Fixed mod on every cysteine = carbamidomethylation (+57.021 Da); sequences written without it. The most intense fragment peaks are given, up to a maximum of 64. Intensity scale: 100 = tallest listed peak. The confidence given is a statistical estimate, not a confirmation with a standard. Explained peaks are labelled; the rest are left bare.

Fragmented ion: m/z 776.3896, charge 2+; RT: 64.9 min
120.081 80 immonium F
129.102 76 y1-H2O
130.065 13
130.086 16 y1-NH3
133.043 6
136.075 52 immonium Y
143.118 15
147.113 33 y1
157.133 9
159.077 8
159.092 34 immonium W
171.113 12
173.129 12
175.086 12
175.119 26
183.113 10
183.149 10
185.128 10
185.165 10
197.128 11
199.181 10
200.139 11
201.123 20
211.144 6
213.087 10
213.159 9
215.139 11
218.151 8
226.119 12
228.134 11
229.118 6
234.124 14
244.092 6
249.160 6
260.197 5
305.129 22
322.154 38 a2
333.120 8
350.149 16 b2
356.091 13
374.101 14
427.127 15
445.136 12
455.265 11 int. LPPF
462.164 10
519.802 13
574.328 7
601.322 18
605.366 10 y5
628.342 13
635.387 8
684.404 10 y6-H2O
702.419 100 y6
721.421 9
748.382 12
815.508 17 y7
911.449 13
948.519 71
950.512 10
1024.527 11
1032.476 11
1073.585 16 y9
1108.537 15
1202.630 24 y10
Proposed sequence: WYEEELPPFLTK, probability 0.98
Mods: none
Calculated mass: 1550.7657 Da
Mass error: -0.7 ppm
Intensity explained: 46%
Bonds covered: 6 of 11
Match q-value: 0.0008
Precursor neutral mass: 1550.765 Da
Residues the ladder does not order: W1-Y2, P8-T11

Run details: The proteins underwent trypsin digestion. Ion dissociation was performed by HCD.